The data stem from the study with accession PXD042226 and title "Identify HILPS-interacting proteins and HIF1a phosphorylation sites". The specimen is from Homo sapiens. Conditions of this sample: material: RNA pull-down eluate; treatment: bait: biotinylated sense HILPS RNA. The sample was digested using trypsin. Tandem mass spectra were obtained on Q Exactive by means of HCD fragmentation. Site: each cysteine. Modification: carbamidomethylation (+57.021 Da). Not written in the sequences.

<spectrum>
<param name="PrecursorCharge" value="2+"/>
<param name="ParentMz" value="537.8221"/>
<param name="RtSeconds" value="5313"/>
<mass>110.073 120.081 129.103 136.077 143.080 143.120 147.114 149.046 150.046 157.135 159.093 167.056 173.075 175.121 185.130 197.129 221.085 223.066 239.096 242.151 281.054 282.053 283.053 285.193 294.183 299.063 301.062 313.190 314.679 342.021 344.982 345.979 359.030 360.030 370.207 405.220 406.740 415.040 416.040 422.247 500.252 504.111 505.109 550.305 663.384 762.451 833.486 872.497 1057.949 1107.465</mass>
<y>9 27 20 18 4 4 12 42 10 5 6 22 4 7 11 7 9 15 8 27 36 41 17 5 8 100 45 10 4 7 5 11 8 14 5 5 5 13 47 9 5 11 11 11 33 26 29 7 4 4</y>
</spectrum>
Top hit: GALAVLQQFK
Match probability: 99%
Monoisotopic mass: 1073.6233 Da | Precursor mass error: +5.9 ppm | Bond coverage: 7 of 9 | Species: Homo sapiens | Precursor neutral mass: 1073.630 Da
Explained peaks: immonium F at 120.08; y1-H2O+ at 129.10; y1+ at 147.11; b3+ at 242.15; a4+ at 285.19; y2+ at 294.18; b4+ at 313.19; y3-NH3+ at 405.22; y3+ at 422.25; y4+ at 550.31; y5+ at 663.38; y6+ at 762.45; y7+ at 833.49